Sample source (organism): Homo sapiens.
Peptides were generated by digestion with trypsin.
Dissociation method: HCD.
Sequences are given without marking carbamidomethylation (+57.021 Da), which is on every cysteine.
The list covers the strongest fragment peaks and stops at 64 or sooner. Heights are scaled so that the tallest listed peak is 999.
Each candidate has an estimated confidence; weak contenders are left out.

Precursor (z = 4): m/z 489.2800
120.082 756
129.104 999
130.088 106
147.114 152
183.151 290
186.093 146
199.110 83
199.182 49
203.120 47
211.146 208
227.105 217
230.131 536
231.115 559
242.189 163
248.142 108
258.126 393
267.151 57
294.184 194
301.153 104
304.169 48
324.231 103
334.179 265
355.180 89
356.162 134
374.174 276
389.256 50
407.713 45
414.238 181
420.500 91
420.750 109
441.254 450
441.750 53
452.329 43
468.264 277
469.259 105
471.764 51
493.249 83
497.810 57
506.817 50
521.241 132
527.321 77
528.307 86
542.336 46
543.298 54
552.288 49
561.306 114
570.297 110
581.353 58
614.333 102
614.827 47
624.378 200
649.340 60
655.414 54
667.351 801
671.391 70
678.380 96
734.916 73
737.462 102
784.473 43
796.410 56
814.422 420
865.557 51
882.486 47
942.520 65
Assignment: QFPLLKGDIKFPEFFK
Probability: 0.99
Calculated mass: 1953.0764 Da
Precursor mass error: +7.4 ppm
Explained intensity: 78%
From protein: tRNA wybutosine-synthesizing protein 5 (TYW5, A2RUC4)
Protein's organism: Homo sapiens
Ion assignments: 120.082: immonium F, 129.104: y_1-H2O, 130.088: y_1-NH3, 147.114: y_1, 183.151: int. PL-CO, 199.110: int. PE-CO, 211.146: int. PL, 227.105: int. PE, 242.189: int. LK, 248.142: a_2, 258.126: b_2-H2O, 294.184: y_2, 301.153: int. KGD, 324.231: int. PLL, 334.179: y_5++, 355.180: b_3-H2O, 356.162: b_3-NH3, 374.174: int. FPE, 389.256: int. IKF, 407.713: y_6++, 414.238: int. LKGD, 420.500: y_14++++, 420.750: y_14++++ 13C, 441.254: y_3, 441.750: b_8-NH3++, 452.329: int. PLLK, 468.264: b_4-H2O, 471.764: y_7++, 521.241: int. FPEF, 528.307: y_8++, 552.288: y_4-H2O, 570.297: y_4, 581.353: b_5-H2O, 614.333: y_10++, 624.378: int. PLLKGD, 649.340: y_5-H2O, 667.351: y_5, 678.380: y_11++, 734.916: y_12++, 784.473: b_7, 796.410: y_6-H2O, 814.422: y_6, 882.486: b_8-NH3, 942.520: y_7